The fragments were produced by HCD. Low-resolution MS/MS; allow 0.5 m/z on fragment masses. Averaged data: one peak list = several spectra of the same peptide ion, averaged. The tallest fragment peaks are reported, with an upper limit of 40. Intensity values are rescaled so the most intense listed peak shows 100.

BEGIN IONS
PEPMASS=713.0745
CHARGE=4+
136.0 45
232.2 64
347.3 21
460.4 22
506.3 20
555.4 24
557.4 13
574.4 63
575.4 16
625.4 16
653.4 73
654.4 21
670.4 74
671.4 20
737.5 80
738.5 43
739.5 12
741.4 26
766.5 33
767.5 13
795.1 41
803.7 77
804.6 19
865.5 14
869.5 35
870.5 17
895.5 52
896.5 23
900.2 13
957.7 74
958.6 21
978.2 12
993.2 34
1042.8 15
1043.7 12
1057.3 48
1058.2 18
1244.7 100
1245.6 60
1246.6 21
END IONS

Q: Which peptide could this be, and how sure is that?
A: RDYAFIEFSDPRDADDAQYNLDGR - 0.99

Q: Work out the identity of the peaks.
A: Imm-Y 136.0; y(2) 232.2; y(3) 347.3; y(4) 460.4; b(4) 506.3; y(5)-NH3 557.4; y(5) 574.4; y(5) 13C 575.4; a(5) 625.4; b(5) 653.4; b(5) 13C 654.4; y(6) 737.5; y(6) 13C 738.5; b(6) 766.5; b(6) 13C 767.5; y(14) 2+ 803.7; y(7) 865.5; b(7) 895.5; b(7) 13C 896.5; b(15) 2+ 900.2; b(16) 2+ 957.7; y(17) 2+ 978.2; b(17) 2+ 993.2; y(18) 2+ 1042.8; b(18) 2+ 1057.3; b(10) 1244.7; b(10) 13C 1245.6

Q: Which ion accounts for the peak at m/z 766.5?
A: Peak m/z 766.5 -> b(6): the first 6 residues (RDYAFI), charge 1+.

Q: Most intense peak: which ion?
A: m/z 1244.7, ion b(10), the first 10 residues (RDYAFIEFSD), charge 1+.